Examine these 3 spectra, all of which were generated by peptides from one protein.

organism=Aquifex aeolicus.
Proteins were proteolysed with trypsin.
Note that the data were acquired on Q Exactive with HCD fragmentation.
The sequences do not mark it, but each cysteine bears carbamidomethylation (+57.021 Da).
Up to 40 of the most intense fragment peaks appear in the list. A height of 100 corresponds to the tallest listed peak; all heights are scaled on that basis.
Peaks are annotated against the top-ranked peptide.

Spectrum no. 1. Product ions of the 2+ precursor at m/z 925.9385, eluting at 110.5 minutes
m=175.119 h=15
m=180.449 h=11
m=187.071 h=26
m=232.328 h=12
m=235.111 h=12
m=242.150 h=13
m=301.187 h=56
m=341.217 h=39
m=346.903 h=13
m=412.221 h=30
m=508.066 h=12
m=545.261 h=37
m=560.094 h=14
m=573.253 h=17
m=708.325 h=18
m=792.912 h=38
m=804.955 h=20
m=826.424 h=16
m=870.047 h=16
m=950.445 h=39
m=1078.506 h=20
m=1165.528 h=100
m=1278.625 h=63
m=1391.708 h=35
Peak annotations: b2 (187.07), y3 (301.19), y4-18 (412.22), y5 (545.26), b6 (573.25), y6 (708.33), y8 (950.45), y9 (1078.51), y10 (1165.53), y11 (1278.63), y12 (1391.71)
Best hit: GEGSEILSQELYDEPGK
Estimated confidence: 0.99

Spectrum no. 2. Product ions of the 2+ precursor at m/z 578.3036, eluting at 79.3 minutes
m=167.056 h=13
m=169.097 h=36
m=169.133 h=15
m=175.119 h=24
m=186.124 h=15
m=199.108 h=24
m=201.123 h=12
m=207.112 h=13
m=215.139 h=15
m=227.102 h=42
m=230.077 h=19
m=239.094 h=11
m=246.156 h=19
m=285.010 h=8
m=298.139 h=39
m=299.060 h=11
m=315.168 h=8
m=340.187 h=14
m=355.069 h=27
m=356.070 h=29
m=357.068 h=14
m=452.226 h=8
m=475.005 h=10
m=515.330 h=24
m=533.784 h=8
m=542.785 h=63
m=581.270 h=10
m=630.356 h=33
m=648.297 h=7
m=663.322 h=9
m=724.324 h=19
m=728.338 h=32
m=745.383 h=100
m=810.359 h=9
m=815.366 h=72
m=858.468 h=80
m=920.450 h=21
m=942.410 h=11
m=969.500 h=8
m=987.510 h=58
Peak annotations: b2 (169.10), y1 (175.12), internal-PE-28 (199.11), internal-PE (227.10), b3 (298.14), internal-PEL (340.19), y4 (515.33), y9-18^2 (533.78), y9^2 (542.79), y5 (630.36), y6 (745.38), y7 (858.47), y8-18 (969.50), y8 (987.51)
Best hit: APELN(+0.98)DQVLR
Estimated confidence: 0.99

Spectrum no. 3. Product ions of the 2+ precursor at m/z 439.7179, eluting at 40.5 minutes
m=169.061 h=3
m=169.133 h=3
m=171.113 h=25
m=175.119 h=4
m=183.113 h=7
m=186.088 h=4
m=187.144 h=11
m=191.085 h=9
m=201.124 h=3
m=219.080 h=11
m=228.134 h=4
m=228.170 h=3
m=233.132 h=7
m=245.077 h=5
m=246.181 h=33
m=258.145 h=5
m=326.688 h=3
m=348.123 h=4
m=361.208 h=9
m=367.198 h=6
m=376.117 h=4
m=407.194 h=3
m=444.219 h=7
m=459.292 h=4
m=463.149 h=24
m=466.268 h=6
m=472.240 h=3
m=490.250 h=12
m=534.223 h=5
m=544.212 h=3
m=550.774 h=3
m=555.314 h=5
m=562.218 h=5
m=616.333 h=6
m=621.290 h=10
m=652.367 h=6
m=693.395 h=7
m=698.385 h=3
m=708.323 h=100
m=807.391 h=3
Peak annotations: b2 (171.11), internal-SM-28 (191.09), internal-SM (219.08), y2-18 (228.17), internal-ED (245.08), y2 (246.18), b3 (258.15), internal-SME (348.12), y3 (361.21), internal-MED (376.12), internal-SMED (463.15), y4-18 (472.24), y4 (490.25), y5 (621.29), y6 (708.32), y7 (807.39)
Best hit: AVSMEDVK
Estimated confidence: 0.99

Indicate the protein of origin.
Elongation factor Ts (tsf, O66930).

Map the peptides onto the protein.
AVSMEDVK (4-11), GEGSEILSQELYDEPGK (114-130), APELNDQVLR (179-188).

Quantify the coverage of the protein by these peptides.
35 of 290 residues (12%).